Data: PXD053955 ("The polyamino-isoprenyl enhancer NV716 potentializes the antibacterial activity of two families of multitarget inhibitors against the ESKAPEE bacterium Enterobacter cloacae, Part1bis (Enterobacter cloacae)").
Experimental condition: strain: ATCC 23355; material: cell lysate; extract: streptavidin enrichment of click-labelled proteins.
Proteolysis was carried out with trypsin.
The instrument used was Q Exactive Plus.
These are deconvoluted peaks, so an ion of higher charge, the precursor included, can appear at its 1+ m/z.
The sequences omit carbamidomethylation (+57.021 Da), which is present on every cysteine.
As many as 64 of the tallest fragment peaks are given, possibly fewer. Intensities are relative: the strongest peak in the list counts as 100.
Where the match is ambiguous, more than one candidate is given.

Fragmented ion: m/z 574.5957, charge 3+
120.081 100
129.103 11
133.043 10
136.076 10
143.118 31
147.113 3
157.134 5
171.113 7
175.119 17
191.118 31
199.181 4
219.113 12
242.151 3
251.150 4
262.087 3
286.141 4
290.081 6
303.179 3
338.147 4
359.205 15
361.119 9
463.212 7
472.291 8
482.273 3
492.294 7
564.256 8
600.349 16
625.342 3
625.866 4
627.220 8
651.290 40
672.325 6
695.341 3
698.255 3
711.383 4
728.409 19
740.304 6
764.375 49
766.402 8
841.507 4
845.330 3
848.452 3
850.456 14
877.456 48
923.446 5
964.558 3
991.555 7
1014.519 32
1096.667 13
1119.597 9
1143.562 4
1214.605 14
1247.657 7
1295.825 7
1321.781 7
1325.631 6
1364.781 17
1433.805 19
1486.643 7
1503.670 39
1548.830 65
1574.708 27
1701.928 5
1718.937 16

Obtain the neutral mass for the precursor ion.
Neutral mass = 3 × (m/z − 1.00728) = 1720.765 Da.

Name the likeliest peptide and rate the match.
FACEAEHLLSTCGAR
Confidence: near certain

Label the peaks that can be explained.
y1 at 175.119; y3 at 303.179; y4 at 463.212; y5 at 564.256; y6 at 651.290; y7 at 764.375; y8 at 877.456; y9 at 1014.519; y10 at 1143.562; y11 at 1214.605; y12^2 at 672.325; y13 at 1503.670; y14 at 1574.708; b2 at 219.113; b7 at 845.330; y12-18 at 1325.631; y13-17 at 1486.643; a2 at 191.118; internal-HL at 251.150; internal-TC at 262.087; internal-CE at 290.081; internal-AEH at 338.147; internal-ACE at 361.119; immonium F at 120.081; immonium C(cam) at 133.043

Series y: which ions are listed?
y1, y3, y4, y5, y6, y7, y8, y9, y10, y11, y12, y13 and y14.

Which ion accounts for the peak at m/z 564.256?
The signal at m/z 564.256 corresponds to y5, namely the last 5 residues (TCGAR), charge 1+.

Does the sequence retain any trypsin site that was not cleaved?
None were missed.